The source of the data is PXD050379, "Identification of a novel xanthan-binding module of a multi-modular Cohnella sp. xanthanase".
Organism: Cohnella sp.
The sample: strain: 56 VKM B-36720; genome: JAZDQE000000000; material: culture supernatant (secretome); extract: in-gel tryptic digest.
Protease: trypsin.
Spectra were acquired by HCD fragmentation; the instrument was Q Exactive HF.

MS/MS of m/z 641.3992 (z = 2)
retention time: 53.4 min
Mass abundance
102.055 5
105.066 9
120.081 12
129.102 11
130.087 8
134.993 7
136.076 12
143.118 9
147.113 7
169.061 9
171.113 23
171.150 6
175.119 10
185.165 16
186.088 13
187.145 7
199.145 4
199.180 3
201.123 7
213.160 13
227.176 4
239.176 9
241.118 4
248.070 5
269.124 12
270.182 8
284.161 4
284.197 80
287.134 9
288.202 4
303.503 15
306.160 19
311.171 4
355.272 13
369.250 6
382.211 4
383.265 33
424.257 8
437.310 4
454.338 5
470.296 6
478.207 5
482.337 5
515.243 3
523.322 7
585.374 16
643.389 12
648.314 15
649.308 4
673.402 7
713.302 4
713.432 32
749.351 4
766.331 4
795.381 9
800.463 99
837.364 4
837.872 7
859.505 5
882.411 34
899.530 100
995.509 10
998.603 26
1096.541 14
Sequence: GLLVVSAGPTVIR
Reliability: almost certain
Formula: C58H104N16O16
Calculated monoisotopic mass: 1280.7816 Da
Share of listed intensity explained: 58%
Bonds covered: 8 of 12
Observed mass: 1280.784 Da
Residues the ladder does not order: G1-L2, A7-G8, P9-V11
Marked peaks: 143.118 is a2; 171.113 is b2; 171.150 is int. VV-CO; 175.119 is y1; 185.165 is int. LV-CO; 199.145 is int. VV; 199.180 is int. LL-CO; 201.123 is int. TV; 213.160 is int. LV; 227.176 is int. LL; 284.197 is b3; 288.202 is y2; 355.272 is a4; 383.265 is b4; 454.338 is a5; 482.337 is b5; 585.374 is y5; 713.432 is y7; 800.463 is y8; 899.530 is y9; 998.603 is y10